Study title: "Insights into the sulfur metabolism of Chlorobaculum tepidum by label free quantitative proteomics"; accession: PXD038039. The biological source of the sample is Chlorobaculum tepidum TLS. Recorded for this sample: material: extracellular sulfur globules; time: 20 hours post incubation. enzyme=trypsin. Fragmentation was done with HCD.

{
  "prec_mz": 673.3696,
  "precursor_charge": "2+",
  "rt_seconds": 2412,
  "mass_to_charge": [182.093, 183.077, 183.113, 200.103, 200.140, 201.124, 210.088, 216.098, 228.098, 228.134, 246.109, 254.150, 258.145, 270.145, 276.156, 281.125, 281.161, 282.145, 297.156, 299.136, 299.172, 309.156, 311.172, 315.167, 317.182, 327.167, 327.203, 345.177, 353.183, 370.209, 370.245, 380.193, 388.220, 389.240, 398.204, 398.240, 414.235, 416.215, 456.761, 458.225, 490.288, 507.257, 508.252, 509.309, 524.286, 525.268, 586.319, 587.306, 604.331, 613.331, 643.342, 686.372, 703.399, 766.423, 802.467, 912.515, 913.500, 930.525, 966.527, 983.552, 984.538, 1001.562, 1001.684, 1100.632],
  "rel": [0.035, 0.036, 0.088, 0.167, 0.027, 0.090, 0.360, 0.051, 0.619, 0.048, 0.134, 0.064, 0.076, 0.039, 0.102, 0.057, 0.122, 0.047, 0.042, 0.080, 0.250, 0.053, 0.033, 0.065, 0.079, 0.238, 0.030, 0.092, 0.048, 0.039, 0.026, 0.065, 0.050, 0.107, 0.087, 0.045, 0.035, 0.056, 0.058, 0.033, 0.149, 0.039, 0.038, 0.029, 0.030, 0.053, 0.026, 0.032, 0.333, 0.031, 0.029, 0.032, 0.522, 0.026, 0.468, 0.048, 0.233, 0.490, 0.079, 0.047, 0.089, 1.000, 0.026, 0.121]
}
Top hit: GSTVAQVVNTLEK
Chance of being right: 99%
Modifications: none; Explained intensity: 81%; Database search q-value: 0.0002; From protein: ATP synthase subunit alpha (atpA, Q8KAW8); Species: Chlorobaculum tepidum; Precursor neutral mass: 1344.725 Da; Order not fixed by the main ion series: G1-T3, E12-K13
Fragment ions: internal TV-H2O at 183.113 | internal AQ at 200.103 | internal QV-CO at 200.140 | internal TV at 201.124 | internal NT at 216.098 | b3-H2O at 228.098 | internal QV at 228.134 | b3 at 246.109 | y2-H2O at 258.145 | y2 at 276.156 | internal VNT-H2O at 297.156 | internal VAQ at 299.172 | internal VNT at 315.167 | a4 at 317.182 | b4-H2O at 327.167 | internal QVV at 327.203 | b4 at 345.177 | a5 at 388.220 | y3 at 389.240 | b5-H2O at 398.204 | internal VAQV at 398.240 | internal VVNT at 414.235 | b5 at 416.215 | y8-H2O 2+ at 456.761 | internal NTLE at 458.225 | y4 at 490.288 | y5-H2O at 586.319 | y5-NH3 at 587.306 | y5 at 604.331 | b7 at 643.342 | y6-NH3 at 686.372 | y6 at 703.399 | y7 at 802.467 | y8-H2O at 912.515 | y8-NH3 at 913.500 | y8 at 930.525 | y9-H2O at 983.552 | y9-NH3 at 984.538 | y9 at 1001.562 | y10 at 1100.632